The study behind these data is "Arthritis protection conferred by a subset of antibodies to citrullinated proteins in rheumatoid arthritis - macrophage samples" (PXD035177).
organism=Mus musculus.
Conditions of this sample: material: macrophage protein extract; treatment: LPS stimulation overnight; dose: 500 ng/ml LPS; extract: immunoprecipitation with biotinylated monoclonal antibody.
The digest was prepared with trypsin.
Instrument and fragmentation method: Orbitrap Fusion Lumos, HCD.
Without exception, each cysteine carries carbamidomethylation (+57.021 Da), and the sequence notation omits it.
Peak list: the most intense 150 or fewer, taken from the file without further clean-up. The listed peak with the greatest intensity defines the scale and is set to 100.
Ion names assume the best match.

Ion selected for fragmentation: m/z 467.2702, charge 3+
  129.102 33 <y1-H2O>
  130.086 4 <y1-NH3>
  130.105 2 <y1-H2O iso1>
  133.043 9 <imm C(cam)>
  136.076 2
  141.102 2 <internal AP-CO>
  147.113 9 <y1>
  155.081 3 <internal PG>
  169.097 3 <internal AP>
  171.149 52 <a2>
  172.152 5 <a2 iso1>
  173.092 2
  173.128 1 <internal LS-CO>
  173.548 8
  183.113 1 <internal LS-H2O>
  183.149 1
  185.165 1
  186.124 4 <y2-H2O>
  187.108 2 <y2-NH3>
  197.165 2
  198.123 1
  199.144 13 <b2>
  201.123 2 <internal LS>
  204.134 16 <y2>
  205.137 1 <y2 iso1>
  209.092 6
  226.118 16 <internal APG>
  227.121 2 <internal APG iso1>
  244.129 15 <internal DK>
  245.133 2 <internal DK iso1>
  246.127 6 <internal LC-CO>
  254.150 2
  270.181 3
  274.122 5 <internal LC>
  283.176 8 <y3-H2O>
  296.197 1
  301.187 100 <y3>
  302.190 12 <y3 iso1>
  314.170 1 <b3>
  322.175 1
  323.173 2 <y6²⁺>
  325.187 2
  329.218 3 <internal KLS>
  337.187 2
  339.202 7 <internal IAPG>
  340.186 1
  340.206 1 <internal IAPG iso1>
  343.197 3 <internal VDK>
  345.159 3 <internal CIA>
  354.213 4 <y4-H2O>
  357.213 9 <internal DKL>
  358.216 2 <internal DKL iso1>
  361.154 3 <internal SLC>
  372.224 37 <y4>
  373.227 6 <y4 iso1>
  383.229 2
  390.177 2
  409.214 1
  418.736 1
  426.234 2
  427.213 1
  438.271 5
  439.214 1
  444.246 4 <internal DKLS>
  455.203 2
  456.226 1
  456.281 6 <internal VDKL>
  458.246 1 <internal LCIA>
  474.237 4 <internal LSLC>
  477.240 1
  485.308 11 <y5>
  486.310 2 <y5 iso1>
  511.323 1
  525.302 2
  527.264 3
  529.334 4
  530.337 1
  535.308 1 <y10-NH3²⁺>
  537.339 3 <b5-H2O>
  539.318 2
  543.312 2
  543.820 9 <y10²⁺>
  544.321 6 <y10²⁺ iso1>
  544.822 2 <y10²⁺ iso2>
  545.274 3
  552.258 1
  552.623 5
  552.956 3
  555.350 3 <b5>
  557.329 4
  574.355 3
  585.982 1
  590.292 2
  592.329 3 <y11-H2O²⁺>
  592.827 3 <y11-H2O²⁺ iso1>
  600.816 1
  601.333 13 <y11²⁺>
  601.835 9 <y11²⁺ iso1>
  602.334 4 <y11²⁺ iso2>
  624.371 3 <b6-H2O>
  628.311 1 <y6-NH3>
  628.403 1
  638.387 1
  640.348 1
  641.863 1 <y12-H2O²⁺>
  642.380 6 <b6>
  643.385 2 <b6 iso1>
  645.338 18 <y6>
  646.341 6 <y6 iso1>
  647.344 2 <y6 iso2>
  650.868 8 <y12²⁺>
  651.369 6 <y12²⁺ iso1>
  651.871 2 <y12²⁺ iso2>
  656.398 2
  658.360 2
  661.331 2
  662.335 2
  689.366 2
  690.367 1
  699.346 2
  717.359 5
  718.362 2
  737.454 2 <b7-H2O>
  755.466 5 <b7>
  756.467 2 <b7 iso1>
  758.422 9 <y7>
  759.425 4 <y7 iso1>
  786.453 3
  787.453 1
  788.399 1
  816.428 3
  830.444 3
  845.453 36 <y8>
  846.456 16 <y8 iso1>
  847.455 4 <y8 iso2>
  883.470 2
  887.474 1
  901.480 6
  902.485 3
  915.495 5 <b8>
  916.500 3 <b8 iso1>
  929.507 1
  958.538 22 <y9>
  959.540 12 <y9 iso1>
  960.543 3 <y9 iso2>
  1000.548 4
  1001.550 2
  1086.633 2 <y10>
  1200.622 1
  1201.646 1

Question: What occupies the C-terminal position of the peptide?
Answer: Lysine, symbol K.

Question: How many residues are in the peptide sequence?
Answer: Residue count: 13.

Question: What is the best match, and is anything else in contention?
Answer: VVDKLSLCIAPGK
Estimated probability: 99%

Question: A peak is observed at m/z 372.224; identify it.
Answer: The peak at m/z 372.224 belongs to y4, i.e. the last 4 residues (APGK), charge 1+.